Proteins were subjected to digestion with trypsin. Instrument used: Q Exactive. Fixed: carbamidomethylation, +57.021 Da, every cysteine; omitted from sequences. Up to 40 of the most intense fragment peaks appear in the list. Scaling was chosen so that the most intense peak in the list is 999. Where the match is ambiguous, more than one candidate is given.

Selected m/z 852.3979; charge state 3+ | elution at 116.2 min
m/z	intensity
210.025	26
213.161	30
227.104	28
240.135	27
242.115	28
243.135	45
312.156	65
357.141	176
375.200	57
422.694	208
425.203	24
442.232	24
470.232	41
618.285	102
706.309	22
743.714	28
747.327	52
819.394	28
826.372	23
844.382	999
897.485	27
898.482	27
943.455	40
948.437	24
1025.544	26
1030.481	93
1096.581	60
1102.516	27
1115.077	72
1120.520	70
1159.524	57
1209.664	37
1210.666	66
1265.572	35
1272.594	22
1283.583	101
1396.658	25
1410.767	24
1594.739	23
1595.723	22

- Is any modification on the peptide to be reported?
  No, none.

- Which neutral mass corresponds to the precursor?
  2554.172 Da. Working: subtract the proton mass 1.00728 from the m/z, then multiply by 3.

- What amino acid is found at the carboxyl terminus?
  Arginine (R).

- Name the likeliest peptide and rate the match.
  EKFGDELETAYLESVPEGADAER
Certainty: 0.99

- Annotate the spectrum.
  227.104 is internal PE; 240.135 is b2-H2O+; 243.135 is internal EL; 375.200 is y3+; 422.694 is y8++; 618.285 is y6+; 706.309 is b6+; 747.327 is y7+; 819.394 is b7+; 826.372 is y8-H2O+; 844.382 is y8+; 943.455 is y9+; 948.437 is b8+; 1030.481 is y10+; 1102.516 is b10-H2O+; 1120.520 is b10+; 1159.524 is y11+; 1265.572 is b11-H2O+; 1283.583 is b11+; 1396.658 is b12+; 1594.739 is b14-H2O+; 1595.723 is b14-NH3+

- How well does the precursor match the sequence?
  Since the calculated m/z is 852.3976, the error works out to +0.3 ppm.